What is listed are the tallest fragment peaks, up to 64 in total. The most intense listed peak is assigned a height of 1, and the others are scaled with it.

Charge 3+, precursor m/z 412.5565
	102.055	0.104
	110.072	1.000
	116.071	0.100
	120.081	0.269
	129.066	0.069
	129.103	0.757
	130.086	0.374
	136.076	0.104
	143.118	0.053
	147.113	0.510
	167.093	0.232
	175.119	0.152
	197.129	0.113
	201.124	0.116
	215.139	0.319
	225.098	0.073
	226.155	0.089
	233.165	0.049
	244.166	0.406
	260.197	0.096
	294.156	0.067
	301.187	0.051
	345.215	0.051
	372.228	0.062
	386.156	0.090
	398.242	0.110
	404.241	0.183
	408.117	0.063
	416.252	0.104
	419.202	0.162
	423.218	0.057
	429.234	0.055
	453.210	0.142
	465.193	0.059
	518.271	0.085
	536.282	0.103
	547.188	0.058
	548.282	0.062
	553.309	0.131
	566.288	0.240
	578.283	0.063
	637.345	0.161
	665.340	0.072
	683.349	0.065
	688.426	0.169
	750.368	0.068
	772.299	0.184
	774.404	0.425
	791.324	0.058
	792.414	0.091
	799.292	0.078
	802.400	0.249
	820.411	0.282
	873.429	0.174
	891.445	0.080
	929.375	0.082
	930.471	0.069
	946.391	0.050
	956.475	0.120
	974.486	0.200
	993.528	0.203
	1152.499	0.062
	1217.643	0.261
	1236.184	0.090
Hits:
* EIH[Carbamidomethyl]VFHATPK [likely, 65%]
* [Carbamidomethyl]-EIHVFHATPK [long shot, 5%]
Matched peaks, taking the likeliest candidate: {"110.072": "Imm-H", "129.103": "y(1)-H2O", "147.113": "y(1)", "244.166": "y(2)", "130.086": "y(1)-NH3", "215.139": "a(2)", "820.411": "b(6)", "120.081": "Imm-F", "802.400": "b(6)-H2O", "993.528": "y(8)", "974.486": "b(8)-H2O", "873.429": "b(7)-H2O", "419.202": "b(3)-H2O", "553.309": "y(5)", "398.242": "y(4)-H2O", "102.055": "a(1)", "416.252": "y(4)", "536.282": "b(4)", "792.414": "a(6)", "226.155": "y(2)-H2O", "518.271": "b(4)-H2O", "891.445": "b(7)", "665.340": "b(5)-H2O", "294.156": "internal H[Carbamidomethyl]V", "683.349": "b(5)", "578.283": "internal H[Carbamidomethyl]VFH", "345.215": "y(3)"}

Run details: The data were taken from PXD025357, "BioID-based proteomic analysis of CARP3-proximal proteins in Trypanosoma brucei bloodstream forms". Taxon: Trypanosoma brucei. Recorded for this sample: material: cells; time: bloodstream form. The peptides come from proteins digested with trypsin. The mass spectrometer was Q Exactive. The software merged each recognised isotope cluster into one peak at charge 1.